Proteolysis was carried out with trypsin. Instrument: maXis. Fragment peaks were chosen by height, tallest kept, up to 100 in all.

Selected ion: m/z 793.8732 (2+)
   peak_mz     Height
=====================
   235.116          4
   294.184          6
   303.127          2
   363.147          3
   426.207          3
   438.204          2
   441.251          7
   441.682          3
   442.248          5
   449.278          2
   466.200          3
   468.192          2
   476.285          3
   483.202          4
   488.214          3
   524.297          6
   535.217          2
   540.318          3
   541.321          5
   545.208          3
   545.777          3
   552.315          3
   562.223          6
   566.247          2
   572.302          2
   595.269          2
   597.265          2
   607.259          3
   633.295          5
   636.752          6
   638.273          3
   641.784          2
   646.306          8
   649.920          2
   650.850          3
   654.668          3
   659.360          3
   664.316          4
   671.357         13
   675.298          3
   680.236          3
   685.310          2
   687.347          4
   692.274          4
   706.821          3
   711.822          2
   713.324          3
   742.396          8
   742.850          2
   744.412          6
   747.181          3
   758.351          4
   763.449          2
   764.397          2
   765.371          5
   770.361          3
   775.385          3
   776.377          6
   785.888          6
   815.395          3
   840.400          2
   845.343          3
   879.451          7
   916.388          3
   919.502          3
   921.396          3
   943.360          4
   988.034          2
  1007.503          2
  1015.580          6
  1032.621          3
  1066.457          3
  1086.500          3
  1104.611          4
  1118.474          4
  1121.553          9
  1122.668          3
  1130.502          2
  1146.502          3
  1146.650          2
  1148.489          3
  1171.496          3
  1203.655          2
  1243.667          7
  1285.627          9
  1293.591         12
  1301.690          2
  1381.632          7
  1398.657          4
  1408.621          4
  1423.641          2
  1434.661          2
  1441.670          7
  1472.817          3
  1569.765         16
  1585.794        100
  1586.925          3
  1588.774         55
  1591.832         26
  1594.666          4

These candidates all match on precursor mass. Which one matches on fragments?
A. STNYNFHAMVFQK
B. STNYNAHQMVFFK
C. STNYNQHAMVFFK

STNYNQHAMVFFK, choice C.

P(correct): 99%
Assigned peaks: {"294.184": "y2", "303.127": "b3", "441.251": "y3", "466.200": "b4", "540.318": "y4", "562.223": "b5-H2O", "638.273": "b11-H2O++", "671.357": "y5", "711.822": "b12-H2O++", "742.396": "y6", "845.343": "b7", "879.451": "y7", "916.388": "b8", "1007.503": "y8", "1121.553": "y9", "1146.502": "b10", "1293.591": "b11", "1381.632": "y11-NH3", "1398.657": "y11"}